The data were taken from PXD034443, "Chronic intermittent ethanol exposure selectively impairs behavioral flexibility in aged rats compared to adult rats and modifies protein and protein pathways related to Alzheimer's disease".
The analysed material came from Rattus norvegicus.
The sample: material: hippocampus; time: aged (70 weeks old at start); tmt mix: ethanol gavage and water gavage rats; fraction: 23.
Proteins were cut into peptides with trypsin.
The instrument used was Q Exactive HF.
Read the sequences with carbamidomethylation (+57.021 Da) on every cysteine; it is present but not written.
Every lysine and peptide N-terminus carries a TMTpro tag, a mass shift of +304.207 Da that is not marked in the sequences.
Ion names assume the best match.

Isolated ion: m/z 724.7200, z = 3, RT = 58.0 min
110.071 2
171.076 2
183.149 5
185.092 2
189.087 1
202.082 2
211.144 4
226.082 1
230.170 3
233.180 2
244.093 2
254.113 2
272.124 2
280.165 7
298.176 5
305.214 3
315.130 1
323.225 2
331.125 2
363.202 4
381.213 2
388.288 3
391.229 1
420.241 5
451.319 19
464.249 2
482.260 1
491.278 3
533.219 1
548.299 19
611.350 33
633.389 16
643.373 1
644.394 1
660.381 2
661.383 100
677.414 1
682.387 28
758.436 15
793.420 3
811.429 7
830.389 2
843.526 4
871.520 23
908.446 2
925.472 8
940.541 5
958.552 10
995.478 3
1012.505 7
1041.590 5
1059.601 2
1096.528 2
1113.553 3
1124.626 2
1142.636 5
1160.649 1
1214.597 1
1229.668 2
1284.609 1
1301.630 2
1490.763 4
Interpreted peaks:
451.319 → y1
611.350 → y2
682.387 → y3
811.429 → y4
925.472 → y5
1012.505 → y6
1113.553 → y7
1214.597 → y8
1301.630 → y9
420.241 → b1
491.278 → b2
548.299 → b3
661.383 → b4
758.436 → b5
871.520 → b6
958.552 → b7
1059.601 → b8
1160.649 → b9
1490.763 → b12
793.420 → y4-H2O
908.446 → y5-NH3
995.478 → y6-NH3
1096.528 → y7-NH3
1284.609 → y9-NH3
643.373 → b4-H2O
940.541 → b7-H2O
1041.590 → b8-H2O
1142.636 → b9-H2O
1229.668 → b10-H2O
633.389 → a4
843.526 → a6
171.076 → internal ST-H2O
183.149 → internal LP-CO
189.087 → internal ST
202.082 → internal SN
211.144 → internal LP
226.082 → internal NE-H2O
244.093 → internal NE
280.165 → internal PLS-H2O
298.176 → internal PLS
315.130 → internal NEA
331.125 → internal SNE
305.214 → intact tag
Leading candidate: DAGLPLSTTSNEACK [0.99]
Monoisotopic mass: 2171.1389 Da; Matched intensity: 91%